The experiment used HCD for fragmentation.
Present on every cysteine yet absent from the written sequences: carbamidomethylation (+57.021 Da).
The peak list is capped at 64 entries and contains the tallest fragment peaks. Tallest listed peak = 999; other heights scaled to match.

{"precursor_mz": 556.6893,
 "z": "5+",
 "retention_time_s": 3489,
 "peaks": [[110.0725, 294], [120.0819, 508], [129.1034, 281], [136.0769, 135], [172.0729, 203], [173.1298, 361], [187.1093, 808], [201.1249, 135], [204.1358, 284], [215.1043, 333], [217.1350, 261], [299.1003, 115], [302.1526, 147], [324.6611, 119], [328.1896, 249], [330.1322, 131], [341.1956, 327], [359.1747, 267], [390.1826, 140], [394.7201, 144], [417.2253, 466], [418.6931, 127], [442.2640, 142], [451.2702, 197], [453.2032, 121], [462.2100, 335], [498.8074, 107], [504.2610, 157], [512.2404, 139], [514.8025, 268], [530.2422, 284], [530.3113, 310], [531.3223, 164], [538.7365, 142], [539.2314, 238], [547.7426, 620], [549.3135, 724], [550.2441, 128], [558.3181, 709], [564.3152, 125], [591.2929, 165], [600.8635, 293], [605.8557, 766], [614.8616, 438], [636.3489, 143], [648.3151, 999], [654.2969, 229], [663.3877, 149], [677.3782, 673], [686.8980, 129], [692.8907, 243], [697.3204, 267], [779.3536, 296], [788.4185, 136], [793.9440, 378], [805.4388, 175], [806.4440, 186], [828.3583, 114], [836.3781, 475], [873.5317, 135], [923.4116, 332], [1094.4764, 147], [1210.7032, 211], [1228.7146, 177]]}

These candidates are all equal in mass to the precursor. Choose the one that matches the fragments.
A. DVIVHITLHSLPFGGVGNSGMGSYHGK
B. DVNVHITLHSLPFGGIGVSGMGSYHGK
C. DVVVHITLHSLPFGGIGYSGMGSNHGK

Choose A, DVIVHITLHSLPFGGVGNSGMGSYHGK.

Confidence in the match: almost certain
Peak annotations: 204.1358 y2; 341.1956 y3; 504.2610 y4; 591.2929 y5; 648.3151 y6; 324.6611 y6(2+); 779.3536 y7; 390.1826 y7(2+); 836.3781 y8; 418.6931 y8(2+); 923.4116 y9; 462.2100 y9(2+); 1094.4764 y11; 547.7426 y11(2+); 654.2969 y14(2+); 215.1043 b2; 328.1896 b3; 564.3152 b5; 514.8025 b9(2+); 558.3181 b10(2+); 1228.7146 b11; 614.8616 b11(2+); 663.3877 b12(2+); 793.9440 b15(2+); 129.1034 y1-H2O; 453.2032 y9-H2O(2+); 538.7365 y11-H2O(2+); 539.2314 y11-NH3(2+); 873.5317 b8-H2O; 549.3135 b10-H2O(2+); 1210.7032 b11-H2O; 605.8557 b11-H2O(2+); 187.1093 a2; 172.0729 int GN; 173.1298 int SL-CO; 201.1249 int SL; 302.1526 int PFG; 359.1747 int PFGG; 451.2702 int VHIT; 110.0725 imm(H); 120.0819 imm(F); 136.0769 imm(Y)